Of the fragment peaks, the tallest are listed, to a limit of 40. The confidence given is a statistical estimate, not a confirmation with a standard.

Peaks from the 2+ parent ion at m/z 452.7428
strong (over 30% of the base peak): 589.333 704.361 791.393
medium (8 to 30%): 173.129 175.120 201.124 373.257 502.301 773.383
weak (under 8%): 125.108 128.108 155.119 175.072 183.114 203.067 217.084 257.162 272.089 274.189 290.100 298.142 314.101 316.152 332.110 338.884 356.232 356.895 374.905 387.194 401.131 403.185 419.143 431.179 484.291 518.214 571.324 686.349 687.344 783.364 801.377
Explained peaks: a2 at 173.129; internal SD-CO at 175.072; y1 at 175.120; b2-H2O at 183.114; b2 at 201.124; internal SD at 203.067; internal SE at 217.084; y2-NH3 at 257.162; internal SDS-H2O at 272.089; y2 at 274.189; internal SDS at 290.100; b3-H2O at 298.142; internal DSE-H2O at 314.101; b3 at 316.152; internal DSE at 332.110; y3-NH3 at 356.232; y3 at 373.257; y7-H2O^2 at 387.194; b4 at 403.185; internal SDSE at 419.143; internal DSEV at 431.179; y4-H2O at 484.291; y4 at 502.301; y5-H2O at 571.324; y5 at 589.333; y6-H2O at 686.349; y6 at 704.361; y7-H2O at 773.383; y7 at 791.393
Shortlist:
1. LSDSEVVR	0.99
Elemental formula: C37H65N11O15 | Precursor mass error: +5.4 ppm | Share of listed intensity explained: 90% | Backbone bonds with an ion: 7 of 7 | Protein: Acyl-coenzyme A thioesterase MBLAC2 (MBLAC2, Q68D91) | Location: 120-127 | Neutral mass: 903.471 Da | Residues the ladder does not order: none

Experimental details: Material from Homo sapiens was analysed. The technique used to fragment the peptides was HCD.